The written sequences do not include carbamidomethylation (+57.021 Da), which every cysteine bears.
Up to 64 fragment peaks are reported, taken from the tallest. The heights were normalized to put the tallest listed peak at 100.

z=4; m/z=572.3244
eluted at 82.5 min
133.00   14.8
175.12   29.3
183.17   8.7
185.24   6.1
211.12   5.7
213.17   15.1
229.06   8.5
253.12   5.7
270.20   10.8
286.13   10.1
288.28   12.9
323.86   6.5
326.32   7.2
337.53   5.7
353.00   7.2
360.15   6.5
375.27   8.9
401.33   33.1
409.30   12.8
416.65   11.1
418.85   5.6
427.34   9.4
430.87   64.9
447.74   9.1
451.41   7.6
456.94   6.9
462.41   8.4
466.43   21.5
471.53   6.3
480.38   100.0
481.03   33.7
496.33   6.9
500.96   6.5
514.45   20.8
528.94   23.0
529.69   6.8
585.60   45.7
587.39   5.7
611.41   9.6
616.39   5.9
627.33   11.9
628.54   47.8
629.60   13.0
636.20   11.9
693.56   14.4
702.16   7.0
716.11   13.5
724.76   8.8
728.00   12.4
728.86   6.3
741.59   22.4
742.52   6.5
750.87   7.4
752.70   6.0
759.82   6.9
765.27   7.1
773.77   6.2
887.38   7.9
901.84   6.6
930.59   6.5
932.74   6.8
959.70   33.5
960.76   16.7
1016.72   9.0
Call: LRPHGLGEVPLTDCLNLLLR (high)
Formula: C101H172N30O28S; Intensity explained: 56%; Backbone bonds with an ion: 13 of 19; Order not shown by the fragments: L1-R2, P3-E8
What each peak is: 175.12 is y1; 270.20 is b2; 288.28 is y2; 401.33 is y3; 430.87 is b8++; 451.41 is y7++; 480.38 is b9++; 496.33 is y4-H2O; 514.45 is y4; 528.94 is b10++; 585.60 is b11++; 611.41 is y5-NH3; 628.54 is y5; 629.60 is y5 M+1; 636.20 is b12++; 693.56 is b13++; 741.59 is y6; 742.52 is y6 M+1; 959.70 is b9; 1016.72 is y8

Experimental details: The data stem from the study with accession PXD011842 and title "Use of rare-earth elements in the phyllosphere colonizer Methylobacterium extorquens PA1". Species sampled: Methylorubrum extorquens PA1. Sample details: strain: PA1; material: bacterial cells. Protein cleavage by trypsin. Instrument: Orbitrap Fusion, HCD. Fragment tolerance: 0.5 m/z.